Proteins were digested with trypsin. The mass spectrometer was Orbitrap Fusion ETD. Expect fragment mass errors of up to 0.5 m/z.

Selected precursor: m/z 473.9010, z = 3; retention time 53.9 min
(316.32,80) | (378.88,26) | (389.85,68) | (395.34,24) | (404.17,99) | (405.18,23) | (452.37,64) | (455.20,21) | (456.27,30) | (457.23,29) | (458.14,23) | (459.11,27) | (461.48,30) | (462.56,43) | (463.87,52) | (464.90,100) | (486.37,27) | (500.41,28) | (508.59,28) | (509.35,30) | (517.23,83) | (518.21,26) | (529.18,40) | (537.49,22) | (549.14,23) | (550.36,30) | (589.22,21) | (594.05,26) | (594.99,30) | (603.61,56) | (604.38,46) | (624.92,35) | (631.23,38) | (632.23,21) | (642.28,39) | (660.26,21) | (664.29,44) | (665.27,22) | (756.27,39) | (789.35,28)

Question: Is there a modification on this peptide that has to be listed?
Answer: Negative.

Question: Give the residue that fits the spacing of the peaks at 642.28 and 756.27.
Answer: Gap: 113.99 | Match: asparagine (N) | Residue mass: 114.04

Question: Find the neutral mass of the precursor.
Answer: 1418.681 Da, which is the difference m/z − 1.00728 multiplied by 3.

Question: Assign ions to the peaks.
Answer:
404.17 y3 +NDR
517.23 y4 +I
664.29 y5 +F
389.85 y6 2+ +N
603.61 y10 2+
529.18 b5
642.28 b6 +I
756.27 b7 +N
378.88 b7 2+
452.37 b8 2+ +F
508.59 b9 2+ +I
405.18 y3 isotope
518.21 y4 isotope
665.27 y5 isotope

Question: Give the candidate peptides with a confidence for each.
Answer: NVDEAINFINDR [0.99]

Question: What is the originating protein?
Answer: Aldehyde dehydrogenase family 3 member A2 (Aldh3a2, P47740), residues 344 to 355 (not unique: other genes encoding it, 2).

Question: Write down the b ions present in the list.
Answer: b5, b6, b7, b8 and b9.

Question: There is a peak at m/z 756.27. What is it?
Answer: m/z: 756.27 | Ion: b7 | Description: the first 7 residues (NVDEAIN), charge 1+

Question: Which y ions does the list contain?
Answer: y3, y4, y5, y6 and y10.